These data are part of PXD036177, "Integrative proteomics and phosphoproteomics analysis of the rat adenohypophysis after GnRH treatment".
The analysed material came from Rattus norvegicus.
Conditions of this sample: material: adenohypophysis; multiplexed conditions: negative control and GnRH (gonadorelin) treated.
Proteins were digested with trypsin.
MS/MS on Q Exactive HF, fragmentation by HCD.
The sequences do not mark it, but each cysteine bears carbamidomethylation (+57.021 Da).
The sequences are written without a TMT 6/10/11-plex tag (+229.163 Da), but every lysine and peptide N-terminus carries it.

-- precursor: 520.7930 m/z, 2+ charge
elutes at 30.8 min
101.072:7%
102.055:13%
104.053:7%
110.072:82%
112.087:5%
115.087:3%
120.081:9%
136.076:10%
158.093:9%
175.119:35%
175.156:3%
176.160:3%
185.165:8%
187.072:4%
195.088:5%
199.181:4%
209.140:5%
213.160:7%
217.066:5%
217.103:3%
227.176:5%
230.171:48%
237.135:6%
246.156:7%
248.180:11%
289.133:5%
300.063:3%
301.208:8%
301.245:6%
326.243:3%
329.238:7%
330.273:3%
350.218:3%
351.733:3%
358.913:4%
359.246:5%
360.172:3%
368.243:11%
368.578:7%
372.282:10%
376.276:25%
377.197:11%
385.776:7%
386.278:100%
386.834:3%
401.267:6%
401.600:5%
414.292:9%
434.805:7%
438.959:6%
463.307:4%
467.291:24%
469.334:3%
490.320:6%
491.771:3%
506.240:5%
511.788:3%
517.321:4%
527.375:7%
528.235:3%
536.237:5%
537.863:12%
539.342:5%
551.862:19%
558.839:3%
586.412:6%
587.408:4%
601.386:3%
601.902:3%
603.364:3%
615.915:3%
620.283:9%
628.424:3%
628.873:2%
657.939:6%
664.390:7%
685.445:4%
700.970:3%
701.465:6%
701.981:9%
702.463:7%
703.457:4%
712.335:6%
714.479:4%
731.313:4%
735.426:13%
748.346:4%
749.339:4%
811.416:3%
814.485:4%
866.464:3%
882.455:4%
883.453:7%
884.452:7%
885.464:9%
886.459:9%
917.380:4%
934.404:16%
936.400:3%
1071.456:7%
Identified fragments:
m/z 104.05: imm M
m/z 112.09: imm R-NH3
m/z 120.08: imm F
m/z 158.09: y1-NH3
m/z 175.12: y1
m/z 230.17: tag ion
m/z 289.13: y2-NH3
m/z 301.25: a1
m/z 329.24: b1
m/z 360.17: y3-NH3
m/z 377.20: y3
m/z 511.79: p-H2O++
m/z 517.32: b3
m/z 664.39: b4
m/z 712.34: y6
m/z 735.43: b5
m/z 866.46: b6
Best hit: VSTFAMR [highly likely, 85%]
Molecular formula: C43[13C]4H78N11[15N]O12S
Calculated mass: 1039.5687 Da
Precursor error: +2.6 ppm
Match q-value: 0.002
From protein: Acyl-coenzyme A thioesterase MBLAC2 (Mblac2, D4A249)
Protein positions: 257-263
Probable second peptide in the scan: ALKPPHVILVHGEQNEMAR/5 at m/z 520.30, with y2 246.16, b2 414.29, y4 506.24, y5 620.28, y6 748.35, y8 934.40